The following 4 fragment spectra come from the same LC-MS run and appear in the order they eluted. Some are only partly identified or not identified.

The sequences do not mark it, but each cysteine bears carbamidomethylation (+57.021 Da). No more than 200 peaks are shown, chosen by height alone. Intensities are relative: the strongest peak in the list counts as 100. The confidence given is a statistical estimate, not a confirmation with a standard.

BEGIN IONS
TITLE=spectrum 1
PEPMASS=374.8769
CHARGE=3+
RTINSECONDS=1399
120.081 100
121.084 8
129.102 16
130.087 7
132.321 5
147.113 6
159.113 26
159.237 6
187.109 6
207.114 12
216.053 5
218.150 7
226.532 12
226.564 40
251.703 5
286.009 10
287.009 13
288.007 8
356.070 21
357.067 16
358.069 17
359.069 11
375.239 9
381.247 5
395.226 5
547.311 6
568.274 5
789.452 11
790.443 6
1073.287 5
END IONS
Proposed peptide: FSVNKSEIAK, 90%
Elemental formula: C50H83N13O16
Monoisotopic mass: 1121.6081 Da
Precursor error: +0.7 ppm
Matched intensity: 52%
Protein: Beta sliding clamp (SAMN02745226_01114, A0A1M7SPJ5)
Protein positions: 4-13
Order not fixed by the main ion series: F1-V3, N4-K5, S6-I8
Explained peaks:
120.081,F immonium
159.113,internal SV-CO
129.102,y(1)-H2O
207.114,a(2)
789.452,y(7)
121.084,F immonium isotope
218.150,y(2)
130.087,y(1)-NH3
147.113,y(1)
187.109,internal SV
547.311,y(5)
395.226,y(7)^2+

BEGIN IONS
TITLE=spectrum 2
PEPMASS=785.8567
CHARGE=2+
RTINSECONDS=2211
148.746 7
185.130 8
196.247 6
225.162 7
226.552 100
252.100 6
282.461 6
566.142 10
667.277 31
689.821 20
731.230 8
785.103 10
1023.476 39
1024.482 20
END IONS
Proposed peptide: ALM[Oxidation]SEPGNEAYSASK, 60%; else anything else, 40%
Explained peaks:
1023.476,y(10)
1024.482,y(10) isotope
185.130,b(2)

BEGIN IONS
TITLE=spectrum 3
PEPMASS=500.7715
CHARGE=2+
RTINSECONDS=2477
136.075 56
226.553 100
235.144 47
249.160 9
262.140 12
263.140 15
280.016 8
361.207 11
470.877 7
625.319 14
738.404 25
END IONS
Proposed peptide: VYIYTVDK, 99%
Elemental formula: C48H73N9O14
Monoisotopic mass: 999.5277 Da
Precursor error: +0.7 ppm
Matched intensity: 59%
Protein: Phosphoglucomutase (SAMN02745226_01092, A0A1M7SMK2)
Protein positions: 543-550
Order not fixed by the main ion series: V1-Y2, Y4-T5, D7-K8
Explained peaks:
136.075,Y immonium
235.144,a(2)
738.404,y(6)
263.140,b(2)
625.319,y(5)
262.140,y(2)
361.207,y(3)

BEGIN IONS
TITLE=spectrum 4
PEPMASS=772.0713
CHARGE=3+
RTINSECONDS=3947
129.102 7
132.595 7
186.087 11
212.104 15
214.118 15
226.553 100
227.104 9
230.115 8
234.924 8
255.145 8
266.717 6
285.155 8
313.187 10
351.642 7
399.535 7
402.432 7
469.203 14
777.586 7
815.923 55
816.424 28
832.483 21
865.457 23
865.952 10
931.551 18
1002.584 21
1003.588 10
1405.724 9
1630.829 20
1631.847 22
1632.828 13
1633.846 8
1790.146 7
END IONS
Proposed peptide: AGTAANVVPEECIAVLETDKVK, 90%
Elemental formula: C99H168N26O35S
Monoisotopic mass: 2313.1886 Da
Precursor error: +1.5 ppm
Matched intensity: 58%
Protein: Succinyl-diaminopimelate desuccinylase (SAMN02745226_01024, A0A1M7SL52)
Protein positions: 212-233
Order not fixed by the main ion series: A1-T3, A4-V7, P9-I13, L16-K22
Explained peaks:
815.923,y(14)^2+
816.424,y(14)^2+ isotope
865.457,y(15)^2+
832.483,y(7)
1002.584,y(9)
1630.829,y(14)
931.551,y(8)
212.104,b(3)-H2O
214.118,internal NV
469.203,b(6)-NH3
186.087,internal AN
313.187,internal NVV
1003.588,y(9) isotope
865.952,y(15)^2+ isotope
227.104,internal PE
230.115,b(3)
285.155,internal ANV
129.102,y(1)-H2O

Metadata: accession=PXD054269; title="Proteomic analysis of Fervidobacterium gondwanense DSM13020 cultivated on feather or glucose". The sample is from Fervidobacterium gondwanense DSM 13020. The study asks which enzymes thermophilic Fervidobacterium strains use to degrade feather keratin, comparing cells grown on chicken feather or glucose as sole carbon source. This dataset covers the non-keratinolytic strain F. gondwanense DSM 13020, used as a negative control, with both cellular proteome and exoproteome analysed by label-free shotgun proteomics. Experimental condition: strain: DSM 13020; genome: CP126501. The proteins had been digested by trypsin. Which instrument? Orbitrap Exploris 480.